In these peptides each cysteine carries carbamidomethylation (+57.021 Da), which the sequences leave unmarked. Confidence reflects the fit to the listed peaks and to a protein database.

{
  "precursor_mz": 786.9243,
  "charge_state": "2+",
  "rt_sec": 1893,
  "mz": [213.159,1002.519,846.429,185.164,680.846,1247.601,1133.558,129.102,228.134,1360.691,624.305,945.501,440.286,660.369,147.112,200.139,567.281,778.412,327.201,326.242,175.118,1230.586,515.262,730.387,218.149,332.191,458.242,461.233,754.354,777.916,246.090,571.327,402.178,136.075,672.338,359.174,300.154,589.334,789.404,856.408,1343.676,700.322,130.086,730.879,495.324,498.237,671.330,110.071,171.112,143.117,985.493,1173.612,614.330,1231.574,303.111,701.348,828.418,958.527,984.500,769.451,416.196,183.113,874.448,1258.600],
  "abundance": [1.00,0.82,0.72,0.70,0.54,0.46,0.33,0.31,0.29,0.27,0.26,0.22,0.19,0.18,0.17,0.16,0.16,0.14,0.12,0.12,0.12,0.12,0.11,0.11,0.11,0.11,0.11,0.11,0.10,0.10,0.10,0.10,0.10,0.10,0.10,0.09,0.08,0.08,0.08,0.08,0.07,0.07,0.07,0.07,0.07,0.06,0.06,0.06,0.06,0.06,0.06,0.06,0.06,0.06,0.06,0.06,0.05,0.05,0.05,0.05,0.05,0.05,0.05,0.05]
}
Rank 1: IVINMGVGEAKENAK (confidence 0.99)
PTMs: none; Chemical formula: C67H117N19O22S; Monoisotopic mass: 1571.8341 Da; Share of listed intensity explained: 84%; Cleavages seen: 14 of 14; Residues the ladder does not order: none
Fragment ions: 129.102 -> y1-H2O; 130.086 -> y1-NH3; 147.112 -> y1; 185.164 -> a2; 200.139 -> y2-H2O; 213.159 -> b2; 218.149 -> y2; 228.134 -> internal-IN; 246.090 -> internal-NM; 303.111 -> internal-NMG; 326.242 -> b3; 327.201 -> internal-VIN; 332.191 -> y3; 359.174 -> internal-INM; 402.178 -> internal-NMGV; 416.196 -> internal-INMG; 440.286 -> b4; 458.242 -> internal-VINM; 461.233 -> y4; 567.281 -> y11^2; 571.327 -> b5; 589.334 -> y5; 624.305 -> y12^2; 660.369 -> y6; 672.338 -> y13-NH3^2; 680.846 -> y13^2; 730.387 -> y14^2; 777.916 -> precursor-H2O^2; 778.412 -> precursor-NH3^2; 789.404 -> y7; 828.418 -> y8-H2O; 846.429 -> y8; 945.501 -> y9; 985.493 -> y10-NH3; 1002.519 -> y10; 1133.558 -> y11; 1230.586 -> y12-NH3; 1247.601 -> y12; 1360.691 -> y13

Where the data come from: Cleavage enzyme: trypsin.